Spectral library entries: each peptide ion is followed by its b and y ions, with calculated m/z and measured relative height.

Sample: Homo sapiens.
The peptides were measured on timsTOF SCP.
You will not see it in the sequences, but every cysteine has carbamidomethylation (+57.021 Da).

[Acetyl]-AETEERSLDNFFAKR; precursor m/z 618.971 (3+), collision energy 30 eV
243.0975  26 (b2) / 344.1452  94 (b3) / 374.2510  82 (y3) / 391.7190  35 (y6 2+) / 449.2325  100 (y7 2+) / 521.3195  55 (y4) / 627.3411  31 (y10 2+) / 756.3837  83 (y12 2+) / 782.4308  47 (y6) / 806.9075  69 (y13 2+) /
845.3635  43 (b7) / 897.4577  49 (y7) / 958.4476  62 (b8)

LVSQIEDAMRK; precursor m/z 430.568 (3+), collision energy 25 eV
303.2139  61 (y2) / 428.2504  50 (b4) / 431.7262  100 (y7 2+) / 505.2915  81 (y4) / 539.2715  18 (y9 2+) / 588.8057  81 (y10 2+) / 620.3185  64 (y5) / 749.3610  79 (y6) / 862.4451  90 (y7)

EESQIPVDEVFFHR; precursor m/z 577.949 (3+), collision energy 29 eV
303.6610  51 (y4 2+) / 312.1779  30 (y2) / 459.2463  66 (y3) / 474.1831  28 (b4) / 475.2299  61 (y7 2+) / 573.2905  100 (y9 2+) / 587.2672  21 (b5) / 606.3147  40 (y4) / 629.8326  30 (y10 2+) / 684.3199  4 (b6) /
705.3831  26 (y5) / 834.4257  22 (y6) / 949.4526  38 (y7) / 1048.5210  24 (y8) / 1145.5739  22 (y9)

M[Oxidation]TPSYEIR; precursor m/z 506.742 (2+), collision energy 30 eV
249.0904  37 (b2) / 288.2030  30 (y2) / 417.2456  27 (y3) / 580.3090  21 (y4) / 667.3409  48 (y5) / 764.3937  100 (y6) / 865.4414  29 (y7)

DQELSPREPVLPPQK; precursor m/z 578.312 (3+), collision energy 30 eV
235.1421  55 (y4 2+) / 372.2242  63 (y3) / 373.1354  27 (b3) / 469.2769  50 (y4) / 486.2195  7 (b4) / 580.8430  68 (y10 2+) / 624.3589  100 (y11 2+) / 680.9010  61 (y12 2+) / 681.3566  48 (b12 2+) / 745.4223  47 (y13 2+) /
778.4822  77 (y7)

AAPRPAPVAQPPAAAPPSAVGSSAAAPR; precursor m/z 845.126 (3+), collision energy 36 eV
396.2354  59 (b4) / 408.2221  28 (y9 2+) / 416.2454  21 (b9 2+) / 584.3094  100 (y13 2+) / 619.8280  43 (y14 2+) / 648.3646  59 (b14 2+) / 683.8831  39 (b15 2+) / 716.3686  35 (y8) / 732.4095  58 (b16 2+) / 760.4464  31 (b8) /
780.9359  31 (b17 2+) / 787.9179  73 (y18 2+) / 815.4370  10 (y9) / 959.5421  22 (b10) / 1167.6117  25 (y13) / 1366.7590  4 (b15)

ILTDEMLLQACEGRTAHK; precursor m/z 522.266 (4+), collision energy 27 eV
399.7145  22 (y7 2+) / 443.2500  45 (b4) / 456.2565  36 (y4) / 479.7298  62 (y8 2+) / 515.2484  81 (y9 2+) / 572.2926  47 (b5) / 579.2776  100 (y10 2+) / 612.3576  58 (y5) / 635.8197  50 (y11 2+) / 669.3791  47 (y6) /
692.3617  74 (y12 2+) / 703.3331  63 (b6) / 798.4217  34 (y7) / 816.4172  34 (b7) / 822.4033  71 (y14 2+) / 879.9167  51 (y15 2+) / 929.5012  21 (b8) / 930.4406  11 (y16 2+) / 1029.4894  41 (y9) / 1157.5480  31 (y10)

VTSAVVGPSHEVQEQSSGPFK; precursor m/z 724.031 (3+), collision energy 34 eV
288.1554  40 (b3) / 359.1925  34 (b4) / 458.2609  55 (b5) / 532.7722  42 (b11 2+) / 535.2875  31 (y5) / 557.3293  45 (b6) / 622.3195  25 (y6) / 730.3442  43 (y13 2+) / 778.8706  36 (y14 2+) / 807.3813  100 (y15 2+) /
818.4023  8 (b16 2+) / 856.9156  40 (y16 2+) / 879.4207  46 (y8) / 906.4498  37 (y17 2+) / 941.9683  35 (y18 2+) / 985.4843  42 (y19 2+) / 1007.4792  19 (y9) / 1012.4896  15 (b20 2+) / 1036.0082  12 (y20 2+) / 1106.5476  32 (y10) /
1235.5902  29 (y11)

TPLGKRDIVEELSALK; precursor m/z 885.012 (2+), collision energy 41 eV
260.1969  84 (y2) / 331.2340  100 (y3) / 418.2660  47 (y4) / 531.3501  35 (y5) / 768.4363  45 (b7) / 789.4352  87 (y7) / 1001.5878  67 (y9) / 1109.6313  17 (b10)

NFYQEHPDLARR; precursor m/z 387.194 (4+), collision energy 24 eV
258.1743  49 (y4 2+) / 364.2141  85 (y6 2+) / 402.2572  42 (y3) / 432.7436  50 (y7 2+) / 497.2649  53 (y8 2+) / 515.3412  56 (y4) / 553.2405  3 (b4) / 561.2941  100 (y9 2+) / 630.3682  19 (y5) / 727.4210  26 (y6) /
864.4799  17 (y7)

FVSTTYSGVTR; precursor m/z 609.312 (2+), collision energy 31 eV
334.1761  50 (b3) / 682.3519  17 (y6) / 783.3995  100 (y7) / 884.4472  71 (y8) / 971.4792  48 (y9)

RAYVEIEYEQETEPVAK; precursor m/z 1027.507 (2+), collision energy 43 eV
414.2711  76 (y4) / 619.3198  84 (b5) / 644.3614  81 (y6) / 861.4465  100 (b7) / 1024.5098  51 (b8) / 1030.5051  41 (y9)

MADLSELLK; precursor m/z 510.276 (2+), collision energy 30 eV
260.1969  17 (y2) / 318.1118  42 (b3) / 373.2809  100 (y3) / 431.1959  46 (b4) / 502.3235  4 (y4) / 518.2279  28 (b5) / 589.3555  38 (y5) / 647.2705  30 (b6) / 702.4396  20 (y6) / 817.4666  50 (y7) /
888.5037  43 (y8)